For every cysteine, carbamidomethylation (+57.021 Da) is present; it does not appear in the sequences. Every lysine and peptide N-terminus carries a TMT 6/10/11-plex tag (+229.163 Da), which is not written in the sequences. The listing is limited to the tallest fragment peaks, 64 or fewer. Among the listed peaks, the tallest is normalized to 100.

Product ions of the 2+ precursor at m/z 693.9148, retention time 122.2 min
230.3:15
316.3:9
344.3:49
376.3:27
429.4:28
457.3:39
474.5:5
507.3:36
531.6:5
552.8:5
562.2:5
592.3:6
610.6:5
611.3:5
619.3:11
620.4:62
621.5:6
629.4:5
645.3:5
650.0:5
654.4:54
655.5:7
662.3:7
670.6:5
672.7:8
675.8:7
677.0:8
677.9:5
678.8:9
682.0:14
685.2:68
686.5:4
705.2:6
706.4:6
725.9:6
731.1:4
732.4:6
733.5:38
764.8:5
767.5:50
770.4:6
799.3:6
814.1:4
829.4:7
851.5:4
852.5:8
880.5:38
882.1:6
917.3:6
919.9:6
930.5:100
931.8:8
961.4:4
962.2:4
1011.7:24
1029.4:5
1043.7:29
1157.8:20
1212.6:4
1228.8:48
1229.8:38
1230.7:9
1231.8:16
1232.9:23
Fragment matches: 930.5 [y5]; 685.2 [prec-H2O^2]; 620.4 [b3]; 654.4 [y3]; 767.5 [y4]; 344.3 [b1]; 457.3 [b2]; 880.5 [b5]; 733.5 [b4]; 507.3 [y2]; 1043.7 [y6]; 429.4 [a2]; 376.3 [y1]; 1011.7 [b6]; 316.3 [a1]; 852.5 [a5]; 655.5 [y3+i]; 592.3 [a3]; 621.5 [b3+i]
Candidate: NIYLFMK (confidence 0.99)
Mods: only the fixed ones; Chemical formula: C61[13C]8H109N11[15N]2O14S; Theoretical neutral mass: 1385.8147 Da; Precursor error: +0.3 ppm; Backbone bonds with an ion: 6 of 6; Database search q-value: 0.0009; Taxon: Paratrimastix pyriformis; Specificity: one end was not made by the enzyme; Stretches of unproven order: none

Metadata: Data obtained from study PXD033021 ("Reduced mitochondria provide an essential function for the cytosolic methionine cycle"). The sample is from Paratrimastix pyriformis. Sample conditions: material: cells; tmt channels: differential centrifugation subcellular fractions (LOPIT). Digestion was done with trypsin. Acquisition: CID on Orbitrap Fusion. Expect fragment mass errors of up to 0.5 m/z.